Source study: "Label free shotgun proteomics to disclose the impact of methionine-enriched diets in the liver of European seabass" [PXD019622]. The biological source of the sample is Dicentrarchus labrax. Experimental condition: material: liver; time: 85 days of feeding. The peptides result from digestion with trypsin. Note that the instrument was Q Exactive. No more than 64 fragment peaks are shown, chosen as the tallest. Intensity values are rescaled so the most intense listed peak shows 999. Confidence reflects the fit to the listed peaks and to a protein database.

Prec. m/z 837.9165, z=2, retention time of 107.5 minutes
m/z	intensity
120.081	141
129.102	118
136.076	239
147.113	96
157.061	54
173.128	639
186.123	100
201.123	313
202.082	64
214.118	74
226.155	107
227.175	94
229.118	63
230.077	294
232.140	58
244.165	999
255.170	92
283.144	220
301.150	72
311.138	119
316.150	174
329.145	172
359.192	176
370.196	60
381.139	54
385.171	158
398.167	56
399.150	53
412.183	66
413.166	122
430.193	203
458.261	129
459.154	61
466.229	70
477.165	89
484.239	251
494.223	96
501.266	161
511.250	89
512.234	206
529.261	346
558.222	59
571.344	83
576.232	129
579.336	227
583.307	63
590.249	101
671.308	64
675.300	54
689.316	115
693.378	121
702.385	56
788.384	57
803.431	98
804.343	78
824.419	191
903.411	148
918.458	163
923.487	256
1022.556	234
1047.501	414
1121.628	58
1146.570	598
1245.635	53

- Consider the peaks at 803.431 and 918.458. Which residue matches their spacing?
  A difference of 115.027 is observed; it matches aspartate (D), residue mass 115.027.

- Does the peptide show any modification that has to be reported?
  No, none to report.

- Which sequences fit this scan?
  SLDNVVEDTMIVDPK
Probability correct: 99%

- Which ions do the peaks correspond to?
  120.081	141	n/a
129.102	118	y1-H2O
136.076	239	n/a
147.113	96	y1
157.061	54	n/a
173.128	639	a2
186.123	100	int NV-CO
201.123	313	b2
202.082	64	int DN-CO
214.118	74	int NV
226.155	107	y2-H2O
227.175	94	n/a
229.118	63	int LD
230.077	294	int DN
232.140	58	n/a
244.165	999	y2
255.170	92	n/a
283.144	220	n/a
301.150	72	n/a
311.138	119	n/a
316.150	174	b3
329.145	172	int DNV
359.192	176	y3
370.196	60	n/a
381.139	54	n/a
385.171	158	n/a
398.167	56	n/a
399.150	53	n/a
412.183	66	b4-H2O
413.166	122	b4-NH3
430.193	203	b4
458.261	129	y4
459.154	61	n/a
466.229	70	n/a
477.165	89	int EDTM
484.239	251	n/a
494.223	96	n/a
501.266	161	a5
511.250	89	b5-H2O
512.234	206	b5-NH3
529.261	346	b5
558.222	59	n/a
571.344	83	y5
576.232	129	n/a
579.336	227	n/a
583.307	63	n/a
590.249	101	n/a
671.308	64	n/a
675.300	54	n/a
689.316	115	n/a
693.378	121	n/a
702.385	56	y6
788.384	57	n/a
803.431	98	y7
804.343	78	n/a
824.419	191	n/a
903.411	148	n/a
918.458	163	y8
923.487	256	n/a
1022.556	234	n/a
1047.501	414	y9
1121.628	58	n/a
1146.570	598	y10
1245.635	53	y11

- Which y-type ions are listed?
  y1, y2, y3, y4, y5, y6, y7, y8, y9, y10 and y11.

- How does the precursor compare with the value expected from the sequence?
  That is an error of +0.1 ppm, since the calculated m/z is 837.9164.